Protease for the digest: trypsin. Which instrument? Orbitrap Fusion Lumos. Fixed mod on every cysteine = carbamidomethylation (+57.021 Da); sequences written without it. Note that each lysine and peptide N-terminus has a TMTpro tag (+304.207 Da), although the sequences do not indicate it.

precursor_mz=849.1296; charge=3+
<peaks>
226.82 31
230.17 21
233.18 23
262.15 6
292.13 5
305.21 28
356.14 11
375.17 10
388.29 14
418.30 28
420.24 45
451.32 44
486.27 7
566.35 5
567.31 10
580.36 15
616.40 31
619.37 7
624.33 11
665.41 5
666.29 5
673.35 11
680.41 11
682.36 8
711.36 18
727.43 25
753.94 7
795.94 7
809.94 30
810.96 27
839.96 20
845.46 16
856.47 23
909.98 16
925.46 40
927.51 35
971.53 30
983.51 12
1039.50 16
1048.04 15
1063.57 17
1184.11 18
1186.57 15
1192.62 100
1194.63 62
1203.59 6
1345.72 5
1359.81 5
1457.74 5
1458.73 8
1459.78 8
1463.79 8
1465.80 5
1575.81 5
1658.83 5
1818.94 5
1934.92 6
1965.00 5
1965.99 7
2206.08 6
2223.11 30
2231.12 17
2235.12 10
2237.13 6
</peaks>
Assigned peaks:
y1+ +K: 451.32
y2+ +E: 580.36
y3+ +F: 727.43
y4+ +E: 856.47
y5+ +A: 927.51
y6+ +K: 1359.81
y6++: 680.41
y7++ +F: 753.94
y8++ +N: 810.96
y13++: 1063.57
b1+ +D: 420.24
b2+ +F: 567.31
b3+ +G: 624.33
b4+ +S: 711.36
b6+ +VD: 925.46
b7+ +N: 1039.50
b8+ +F: 1186.57
b9++ +K: 809.94
b10++ +A: 845.46
b11+ +E: 1818.94
b11++: 909.98
b12++ +F: 983.51
b13++ +E: 1048.04
int. FGS: 292.13
intact tag: 305.21
First choice: DFGSVDNFKAEFEK
Match confidence: 99%
Mods: only the fixed ones | Chemical formula: C98[13C]21H180N20[15N]6O34 | Calculated mass: 2544.3682 Da | Bond coverage: 12 of 13 | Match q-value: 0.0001 | Precursor neutral mass: 2544.367 Da